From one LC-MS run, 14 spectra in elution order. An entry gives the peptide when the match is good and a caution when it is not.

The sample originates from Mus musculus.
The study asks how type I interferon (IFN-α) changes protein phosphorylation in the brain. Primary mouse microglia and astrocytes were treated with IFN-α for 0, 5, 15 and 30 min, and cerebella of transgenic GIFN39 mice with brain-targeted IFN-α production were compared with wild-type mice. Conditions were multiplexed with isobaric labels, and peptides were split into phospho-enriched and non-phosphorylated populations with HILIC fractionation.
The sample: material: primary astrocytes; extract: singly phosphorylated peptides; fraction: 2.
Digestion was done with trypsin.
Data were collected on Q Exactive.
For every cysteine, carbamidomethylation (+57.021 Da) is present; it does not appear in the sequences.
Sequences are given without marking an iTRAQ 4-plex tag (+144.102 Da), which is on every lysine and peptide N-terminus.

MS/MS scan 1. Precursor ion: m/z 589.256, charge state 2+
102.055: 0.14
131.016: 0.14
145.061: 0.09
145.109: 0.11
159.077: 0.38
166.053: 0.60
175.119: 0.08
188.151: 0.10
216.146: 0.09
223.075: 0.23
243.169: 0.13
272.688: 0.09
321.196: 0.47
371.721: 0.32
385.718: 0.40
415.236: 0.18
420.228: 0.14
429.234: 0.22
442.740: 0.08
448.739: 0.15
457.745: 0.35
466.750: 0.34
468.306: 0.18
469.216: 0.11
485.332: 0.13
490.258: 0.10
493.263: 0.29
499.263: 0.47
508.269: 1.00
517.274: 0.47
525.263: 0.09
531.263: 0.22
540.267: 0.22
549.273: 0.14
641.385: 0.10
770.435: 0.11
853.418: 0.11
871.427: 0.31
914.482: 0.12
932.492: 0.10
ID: ALRSS[+79.9663]ESGM[+15.9949]
Confidence in the match: 0.90
Close rivals: ALRS[+79.9663]SESGM[+15.9949], probability 0.10
Same sequence; the site is what is uncertain.
Ion assignments (first sequence): 102.055 [imm(E)], 145.109 [tag ion], 159.077 [y2-CH4SO], 166.053 [y1], 188.151 [a1], 216.146 [b1], 223.075 [y2], 321.196 [b5-H3PO4++], 385.718 [b6-H3PO4++], 429.234 [b7-H3PO4++], 457.745 [b8-H3PO4++], 468.306 [b3-NH3], 469.216 [b7-H2O++], 485.332 [b3], 540.267 [p-H3PO4++], 641.385 [b5-H3PO4], 770.435 [b6-H3PO4], 914.482 [b8-H3PO4]

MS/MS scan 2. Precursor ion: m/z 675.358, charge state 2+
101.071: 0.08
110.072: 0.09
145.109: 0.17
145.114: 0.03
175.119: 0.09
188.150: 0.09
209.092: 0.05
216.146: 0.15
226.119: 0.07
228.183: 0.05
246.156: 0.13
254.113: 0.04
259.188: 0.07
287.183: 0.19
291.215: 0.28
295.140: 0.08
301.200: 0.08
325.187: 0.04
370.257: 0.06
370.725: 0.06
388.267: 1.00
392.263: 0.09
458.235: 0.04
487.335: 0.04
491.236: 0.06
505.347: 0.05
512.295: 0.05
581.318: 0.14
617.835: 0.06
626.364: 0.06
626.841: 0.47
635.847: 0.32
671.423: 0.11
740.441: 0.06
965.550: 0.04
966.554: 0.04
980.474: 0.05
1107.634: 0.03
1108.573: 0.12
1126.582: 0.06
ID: AAPQS[+79.9663]PSVPK
Confidence in the match: 0.99
Close rivals: -
Ion assignments: 101.071 [imm(Q)], 145.109 [tag ion], 188.150 [a1], 216.146 [b1], 226.119 [int(PQ)], 259.188 [a2], 287.183 [b2], 291.215 [y1], 370.257 [y2-H2O], 370.725 [y6-H3PO4++], 388.267 [y2], 487.335 [y3], 512.295 [b4], 581.318 [b5-H3PO4], 626.364 [p-H3PO4++], 671.423 [y5], 740.441 [y6-H3PO4], 965.550 [y8-H3PO4], 966.554 [y8-H3PO4 isotope]

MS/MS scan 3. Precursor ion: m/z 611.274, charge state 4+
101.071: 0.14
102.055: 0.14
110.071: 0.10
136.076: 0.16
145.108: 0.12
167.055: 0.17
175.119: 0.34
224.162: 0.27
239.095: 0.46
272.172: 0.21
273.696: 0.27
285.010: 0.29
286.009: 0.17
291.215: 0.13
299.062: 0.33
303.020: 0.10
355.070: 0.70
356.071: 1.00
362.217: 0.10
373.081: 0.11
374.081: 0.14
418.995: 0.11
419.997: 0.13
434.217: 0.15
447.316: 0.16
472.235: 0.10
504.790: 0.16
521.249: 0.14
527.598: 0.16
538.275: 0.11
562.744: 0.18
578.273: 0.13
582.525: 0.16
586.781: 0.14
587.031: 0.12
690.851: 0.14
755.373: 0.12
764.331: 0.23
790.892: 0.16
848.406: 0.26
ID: GYS[+79.9663]SQDAEEQDREFEKR
Confidence in the match: 0.85
Close rivals: GYSS[+79.9663]QDAEEQDREFEKR, probability 0.15
Same sequence; the site is what is uncertain.
Ion assignments (first sequence): 101.071 [imm(Q)], 102.055 [imm(E)], 136.076 [imm(Y)], 145.108 [tag ion], 175.119 [y1], 224.162 [y2++], 362.217 [y4++], 434.217 [b3-H3PO4], 447.316 [y2], 504.790 [y6++], 521.249 [b4-H3PO4], 527.598 [y11+++], 586.781 [p-H3PO4++++], 587.031 [p-H3PO4++++ isotope], 690.851 [y9++], 755.373 [y10++], 764.331 [b6-H3PO4], 790.892 [y11++], 848.406 [y12++]

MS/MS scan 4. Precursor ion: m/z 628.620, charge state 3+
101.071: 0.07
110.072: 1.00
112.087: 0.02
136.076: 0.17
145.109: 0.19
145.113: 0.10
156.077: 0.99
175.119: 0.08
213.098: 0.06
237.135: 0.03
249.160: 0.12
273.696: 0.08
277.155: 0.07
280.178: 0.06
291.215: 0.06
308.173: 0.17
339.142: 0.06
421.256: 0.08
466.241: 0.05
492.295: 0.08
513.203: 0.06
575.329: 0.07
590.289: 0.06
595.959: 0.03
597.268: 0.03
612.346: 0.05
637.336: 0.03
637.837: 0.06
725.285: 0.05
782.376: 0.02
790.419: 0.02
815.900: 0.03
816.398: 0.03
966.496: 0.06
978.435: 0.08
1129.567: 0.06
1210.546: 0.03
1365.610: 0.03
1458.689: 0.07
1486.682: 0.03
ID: YLATSQPRPDSSGS[+79.9663]GH
Confidence in the match: 0.40
Close rivals: YLATSQPRPDSS[+79.9663]GSGH, probability 0.35; YLATSQPRPDS[+79.9663]SGSGH, probability 0.20
Same sequence; the site is what is uncertain.
Ion assignments (first sequence): 101.071 [imm(Q)], 110.072 [imm(H)], 112.087 [imm(R-NH3)], 136.076 [imm(Y)], 145.109 [tag ion], 156.077 [y1], 213.098 [y2], 280.178 [a1], 308.173 [b1], 339.142 [y4-H3PO4], 421.256 [b2], 466.241 [int(PRPD)], 492.295 [b3], 513.203 [y6-H3PO4], 575.329 [b4-H2O], 595.959 [p-H3PO4+++], 597.268 [y12-H3PO4++], 637.336 [b10++], 725.285 [y8-H3PO4], 790.419 [b6-H2O], 815.900 [b15-H3PO4++], 816.398 [b15-H3PO4++ isotope], 978.435 [y10-H3PO4], 1365.610 [y14-H3PO4]

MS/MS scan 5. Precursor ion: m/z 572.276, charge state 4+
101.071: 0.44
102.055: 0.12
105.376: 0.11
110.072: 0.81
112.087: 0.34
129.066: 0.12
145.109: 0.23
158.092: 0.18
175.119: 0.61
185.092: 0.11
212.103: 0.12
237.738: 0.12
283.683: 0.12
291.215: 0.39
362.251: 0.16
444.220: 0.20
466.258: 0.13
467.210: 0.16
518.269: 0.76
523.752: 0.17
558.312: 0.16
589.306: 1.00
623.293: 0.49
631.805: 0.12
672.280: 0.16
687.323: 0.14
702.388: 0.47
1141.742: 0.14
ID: SRTS[+79.9663]VQTEDDQLIAGQSAR
Confidence in the match: 0.30
Close rivals: S[+79.9663]RTSVQTEDDQLIAGQSAR, probability 0.25; SRT[+79.9663]SVQTEDDQLIAGQSAR, probability 0.15; SRTSVQT[+79.9663]EDDQLIAGQSAR, probability 0.15
Same sequence; the site is what is uncertain.
Ion assignments (first sequence): 101.071 [imm(Q)], 102.055 [imm(E)], 112.087 [imm(R-NH3)], 129.066 [int(AG)], 145.109 [tag ion], 158.092 [y1-NH3], 175.119 [y1], 444.220 [y4-NH3], 518.269 [y5], 558.312 [b4-H3PO4], 589.306 [y6], 623.293 [b10-H3PO4++], 672.280 [b10++], 687.323 [b11-H3PO4++], 702.388 [y7]

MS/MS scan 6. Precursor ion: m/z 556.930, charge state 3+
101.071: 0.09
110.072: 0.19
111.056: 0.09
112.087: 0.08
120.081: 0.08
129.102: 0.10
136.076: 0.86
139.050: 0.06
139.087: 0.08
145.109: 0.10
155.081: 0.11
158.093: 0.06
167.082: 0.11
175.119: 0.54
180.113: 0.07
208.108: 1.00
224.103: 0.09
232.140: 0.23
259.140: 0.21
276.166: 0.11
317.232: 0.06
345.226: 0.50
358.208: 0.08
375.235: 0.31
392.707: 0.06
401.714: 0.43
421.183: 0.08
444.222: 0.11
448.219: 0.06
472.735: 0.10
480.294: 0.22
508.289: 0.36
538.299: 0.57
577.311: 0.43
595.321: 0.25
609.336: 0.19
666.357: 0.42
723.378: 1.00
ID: SLYSSS[+79.9663]PGGAYVTR
Confidence in the match: 0.85
Close rivals: SLYSS[+79.9663]SPGGAYVTR, probability 0.10
Same sequence; the site is what is uncertain.
Ion assignments (first sequence): 112.087 [imm(R-NH3)], 136.076 [imm(Y)], 145.109 [tag ion], 155.081 [int(PG)], 158.093 [y1-NH3], 175.119 [y1], 232.140 [b1], 259.140 [y2-NH3], 276.166 [y2], 317.232 [a2], 345.226 [b2], 358.208 [y3-NH3], 375.235 [y3], 401.714 [y8-H2O++], 480.294 [a3], 508.289 [b3], 538.299 [y4], 577.311 [b4-H2O], 595.321 [b4], 609.336 [y5], 666.357 [y6], 723.378 [y7]

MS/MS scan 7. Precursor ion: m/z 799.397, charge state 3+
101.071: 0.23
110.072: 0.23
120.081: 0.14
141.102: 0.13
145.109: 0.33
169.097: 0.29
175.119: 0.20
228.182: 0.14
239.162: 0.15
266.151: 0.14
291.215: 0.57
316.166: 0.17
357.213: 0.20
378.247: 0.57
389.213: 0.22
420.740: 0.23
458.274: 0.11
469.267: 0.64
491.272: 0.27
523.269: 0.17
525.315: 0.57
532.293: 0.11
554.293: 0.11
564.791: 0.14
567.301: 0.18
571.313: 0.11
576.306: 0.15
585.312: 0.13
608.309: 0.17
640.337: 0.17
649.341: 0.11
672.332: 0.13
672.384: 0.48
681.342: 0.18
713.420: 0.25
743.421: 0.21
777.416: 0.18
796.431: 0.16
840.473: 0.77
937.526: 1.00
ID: M[+15.9949]GSKS[+79.9663]PGNTSQPPAFFSK
Confidence in the match: 0.85
Close rivals: M[+15.9949]GS[+79.9663]KSPGNTSQPPAFFSK, probability 0.10
Same sequence; the site is what is uncertain.
Ion assignments (first sequence): 101.071 [imm(Q)], 120.081 [imm(F)], 141.102 [int(PA-CO)], 145.109 [tag ion], 169.097 [int(PA)], 266.151 [int(PPA)], 291.215 [y1], 316.166 [int(PAF)], 378.247 [y2], 389.213 [b5-H3PO4++], 420.740 [y6++], 469.267 [y7++], 523.269 [b8-H3PO4++], 525.315 [y3], 672.384 [y4], 681.342 [b11-H3PO4++], 743.421 [y5], 777.416 [b5-H3PO4], 840.473 [y6], 937.526 [y7]

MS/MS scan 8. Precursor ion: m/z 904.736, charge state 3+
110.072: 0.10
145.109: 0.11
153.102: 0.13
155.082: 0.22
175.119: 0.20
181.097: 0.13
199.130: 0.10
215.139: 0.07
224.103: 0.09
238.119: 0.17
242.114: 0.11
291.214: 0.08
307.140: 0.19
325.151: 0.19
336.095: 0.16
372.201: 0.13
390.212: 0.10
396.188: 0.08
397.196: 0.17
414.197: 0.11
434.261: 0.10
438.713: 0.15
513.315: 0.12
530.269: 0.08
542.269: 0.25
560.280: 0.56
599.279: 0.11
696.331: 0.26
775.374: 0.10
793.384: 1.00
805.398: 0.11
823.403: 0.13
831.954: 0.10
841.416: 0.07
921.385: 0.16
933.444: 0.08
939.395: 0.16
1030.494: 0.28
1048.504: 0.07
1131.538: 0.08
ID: SGTST[+79.9663]PTTPGSTAITPGT[+79.9663]PPSYSSR
Confidence in the match: 0.30
Close rivals: SGTS[+79.9663]TPTTPGSTAITPGT[+79.9663]PPSYSSR, probability 0.25; SGTST[+79.9663]PTTPGSTAIT[+79.9663]PGTPPSYSSR, probability 0.10; SGTS[+79.9663]TPTTPGSTAIT[+79.9663]PGTPPSYSSR, probability 0.05; anything else, probability 0.30
Same sequence; the site is what is uncertain.
Ion assignments (first sequence): 145.109 [tag ion], 155.082 [int(PG)], 175.119 [y1], 215.139 [int(IT)], 224.103 [int(PGS-H2O)], 242.114 [int(PGS)], 336.095 [int(PGT[+79.9663])], 372.201 [b3-H2O], 390.212 [b3], 397.196 [y7++], 414.197 [int(PGSTA)], 438.713 [y8-H3PO4++], 560.280 [b5-H3PO4], 599.279 [y5], 696.331 [y6], 775.374 [y7-H2O], 793.384 [y7], 933.444 [y9-H3PO4], 939.395 [b8-H2O], 1030.494 [y10-H3PO4], 1131.538 [y11-H3PO4]

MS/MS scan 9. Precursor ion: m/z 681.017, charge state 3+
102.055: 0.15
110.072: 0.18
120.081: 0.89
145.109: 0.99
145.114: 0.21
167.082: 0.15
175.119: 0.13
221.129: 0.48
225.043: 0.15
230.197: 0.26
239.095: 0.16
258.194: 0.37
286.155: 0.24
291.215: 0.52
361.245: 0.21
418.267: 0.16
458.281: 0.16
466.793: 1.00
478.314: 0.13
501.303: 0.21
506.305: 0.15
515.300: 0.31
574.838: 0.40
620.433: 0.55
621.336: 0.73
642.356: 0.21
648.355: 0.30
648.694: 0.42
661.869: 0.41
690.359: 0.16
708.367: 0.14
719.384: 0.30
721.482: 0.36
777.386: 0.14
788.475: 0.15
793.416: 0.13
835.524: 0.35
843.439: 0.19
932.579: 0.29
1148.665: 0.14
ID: LTFDSSFS[+79.9663]PNTGKK
Confidence in the match: 0.99
Close rivals: -
Ion assignments: 120.081 [imm(F)], 145.109 [tag ion], 230.197 [a1], 258.194 [b1], 291.215 [y1], 361.245 [y4++], 418.267 [y5++], 458.281 [y6-NH3++], 466.793 [y6++], 478.314 [a3], 501.303 [y7-H3PO4++], 506.305 [b3], 574.838 [y8-H3PO4++], 620.433 [y3], 621.336 [b4], 648.355 [p-H3PO4+++], 648.694 [p-H3PO4+++ isotope], 661.869 [y10-H3PO4++], 690.359 [b5-H2O], 708.367 [b5], 719.384 [y11-H3PO4++], 721.482 [y4], 777.386 [b6-H2O], 835.524 [y5], 843.439 [y13-H3PO4++], 932.579 [y6], 1148.665 [y8-H3PO4]

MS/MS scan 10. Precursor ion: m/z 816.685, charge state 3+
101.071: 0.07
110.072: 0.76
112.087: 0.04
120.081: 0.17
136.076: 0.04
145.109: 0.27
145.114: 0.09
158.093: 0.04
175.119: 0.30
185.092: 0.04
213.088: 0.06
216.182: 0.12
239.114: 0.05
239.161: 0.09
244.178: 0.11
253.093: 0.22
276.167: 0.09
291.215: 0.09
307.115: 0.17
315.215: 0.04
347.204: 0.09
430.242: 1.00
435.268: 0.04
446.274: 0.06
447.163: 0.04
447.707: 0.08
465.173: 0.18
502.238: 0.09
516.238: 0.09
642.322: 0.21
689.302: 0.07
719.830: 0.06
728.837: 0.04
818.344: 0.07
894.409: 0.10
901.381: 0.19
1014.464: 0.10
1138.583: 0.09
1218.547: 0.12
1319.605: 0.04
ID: VADPDHDHTGFLT[+79.9663]EY[+79.9663]VATR
Confidence in the match: 0.99
Close rivals: -
Ion assignments: 110.072 [imm(H)], 112.087 [imm(R-NH3)], 120.081 [imm(F)], 136.076 [imm(Y)], 145.109 [tag ion], 158.093 [y1-NH3], 175.119 [y1], 185.092 [int(DP-CO)], 213.088 [int(DP)], 216.182 [a1], 239.114 [int(HT)], 244.178 [b1], 253.093 [int(DH)], 276.167 [y2], 315.215 [b2], 347.204 [y3], 430.242 [b3], 446.274 [y4], 447.707 [b7++], 465.173 [int(DPDH)], 516.238 [b8++], 642.322 [b5], 689.302 [y5], 728.837 [y12-H3PO4++], 818.344 [y6], 894.409 [b7], 901.381 [y7-H3PO4], 1014.464 [y8-H3PO4], 1218.547 [y10-H3PO4], 1319.605 [y11-H3PO4]

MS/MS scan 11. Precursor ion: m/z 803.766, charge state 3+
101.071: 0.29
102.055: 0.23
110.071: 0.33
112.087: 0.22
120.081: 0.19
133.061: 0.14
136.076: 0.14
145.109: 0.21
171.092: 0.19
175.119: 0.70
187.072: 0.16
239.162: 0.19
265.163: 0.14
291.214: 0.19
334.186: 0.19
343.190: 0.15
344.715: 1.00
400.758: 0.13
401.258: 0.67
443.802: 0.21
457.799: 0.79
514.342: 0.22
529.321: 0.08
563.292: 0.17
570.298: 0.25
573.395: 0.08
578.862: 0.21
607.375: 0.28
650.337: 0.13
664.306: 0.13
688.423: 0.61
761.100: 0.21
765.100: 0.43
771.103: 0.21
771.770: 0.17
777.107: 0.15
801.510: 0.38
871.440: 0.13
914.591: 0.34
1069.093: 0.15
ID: KGVDLLLEGVQGESS[+79.9663]PTRR
Confidence in the match: 0.80
Close rivals: KGVDLLLEGVQGES[+79.9663]SPTRR, probability 0.15
Same sequence; the site is what is uncertain.
Ion assignments (first sequence): 101.071 [imm(Q)], 102.055 [imm(E)], 112.087 [imm(R-NH3)], 145.109 [tag ion], 175.119 [y1], 187.072 [int(EG)], 265.163 [y4++], 343.190 [y6-H3PO4++], 344.715 [b4++], 401.258 [b5++], 457.799 [b6++], 514.342 [b7++], 529.321 [y4], 573.395 [b3], 578.862 [b8++], 607.375 [b9++], 688.423 [b4], 771.103 [p-H3PO4+++], 801.510 [b5], 871.440 [y8-H3PO4], 914.591 [b6], 1069.093 [b18-H3PO4++]

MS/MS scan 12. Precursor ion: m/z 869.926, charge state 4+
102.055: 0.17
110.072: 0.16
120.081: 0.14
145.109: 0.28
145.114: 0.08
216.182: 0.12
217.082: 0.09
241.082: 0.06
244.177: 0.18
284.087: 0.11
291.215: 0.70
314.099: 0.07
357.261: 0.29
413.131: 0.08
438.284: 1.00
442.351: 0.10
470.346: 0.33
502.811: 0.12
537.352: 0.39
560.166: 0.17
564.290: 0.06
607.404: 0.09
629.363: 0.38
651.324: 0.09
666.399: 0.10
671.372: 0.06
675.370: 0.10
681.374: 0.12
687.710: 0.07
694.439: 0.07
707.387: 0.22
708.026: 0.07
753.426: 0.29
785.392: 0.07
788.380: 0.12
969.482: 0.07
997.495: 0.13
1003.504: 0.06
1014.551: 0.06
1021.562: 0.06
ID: VLLHSPGRPSS[+79.9663]PRFS[+79.9663]SLDLEEDSEVFK
Confidence in the match: 0.45
Close rivals: VLLHSPGRPSS[+79.9663]PRFSS[+79.9663]LDLEEDSEVFK, probability 0.40
Same sequence; the site is what is uncertain.
Ion assignments (first sequence): 102.055 [imm(E)], 110.072 [imm(H)], 120.081 [imm(F)], 145.109 [tag ion], 216.182 [a1], 217.082 [int(SE)], 244.177 [b1], 291.215 [y1], 357.261 [b2], 438.284 [y2], 442.351 [a3], 470.346 [b3], 502.811 [b8++], 537.352 [y3], 607.404 [b4], 629.363 [b11-H3PO4++], 666.399 [y4], 694.439 [b5], 753.426 [y5], 997.495 [y7]

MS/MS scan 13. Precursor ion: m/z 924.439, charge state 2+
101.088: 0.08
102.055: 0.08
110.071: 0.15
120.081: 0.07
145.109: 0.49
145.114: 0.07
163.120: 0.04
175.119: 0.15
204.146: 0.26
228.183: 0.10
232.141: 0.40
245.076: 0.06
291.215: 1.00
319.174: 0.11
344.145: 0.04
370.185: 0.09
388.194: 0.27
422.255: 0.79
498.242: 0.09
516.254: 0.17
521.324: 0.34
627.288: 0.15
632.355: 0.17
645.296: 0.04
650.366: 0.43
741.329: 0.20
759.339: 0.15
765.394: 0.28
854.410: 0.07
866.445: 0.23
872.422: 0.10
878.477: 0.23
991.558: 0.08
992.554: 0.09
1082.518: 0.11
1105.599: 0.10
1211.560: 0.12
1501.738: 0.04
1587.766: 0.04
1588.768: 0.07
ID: SSS[+79.9663]QENLLDEVMK
Confidence in the match: 0.98
Close rivals: -
Ion assignments: 102.055 [imm(E)], 145.109 [tag ion], 204.146 [a1], 232.141 [b1], 245.076 [int(DE)], 291.215 [y1], 319.174 [b2], 344.145 [int(DEV)], 388.194 [b3-H3PO4], 422.255 [y2], 516.254 [b4-H3PO4], 521.324 [y3], 632.355 [y4-H2O], 645.296 [b5-H3PO4], 650.366 [y4], 759.339 [b6-H3PO4], 765.394 [y5], 872.422 [b7-H3PO4], 878.477 [y6], 991.558 [y7], 992.554 [y7 isotope], 1105.599 [y8]

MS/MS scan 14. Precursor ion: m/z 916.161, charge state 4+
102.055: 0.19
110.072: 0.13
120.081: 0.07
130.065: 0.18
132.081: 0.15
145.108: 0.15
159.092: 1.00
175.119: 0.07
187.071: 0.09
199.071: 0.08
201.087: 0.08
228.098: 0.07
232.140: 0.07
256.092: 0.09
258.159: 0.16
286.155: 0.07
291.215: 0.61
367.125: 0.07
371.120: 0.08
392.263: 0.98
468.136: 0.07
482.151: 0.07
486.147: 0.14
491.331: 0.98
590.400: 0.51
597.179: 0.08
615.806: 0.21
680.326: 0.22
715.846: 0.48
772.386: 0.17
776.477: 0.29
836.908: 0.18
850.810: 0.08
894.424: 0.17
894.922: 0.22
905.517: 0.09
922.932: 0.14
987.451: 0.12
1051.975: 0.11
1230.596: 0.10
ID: MGPFVERGPDEAIEDGEEGS[+79.9663]EDDAEWVVTK
Confidence in the match: 0.99
Close rivals: -
Ion assignments: 102.055 [imm(E)], 120.081 [imm(F)], 145.108 [tag ion], 159.092 [imm(W)], 187.071 [int(GE)], 201.087 [int(EA)], 258.159 [int(WV-CO)], 286.155 [int(WV)], 291.215 [y1], 392.263 [y2], 491.331 [y3], 590.400 [y4], 615.806 [b10++], 680.326 [b11++], 715.846 [b12++], 772.386 [b13++], 776.477 [y5], 836.908 [b14++], 894.424 [b15++], 894.922 [b15++ isotope], 905.517 [y6], 922.932 [b16++], 987.451 [b17++], 1051.975 [b18++], 1230.596 [b10]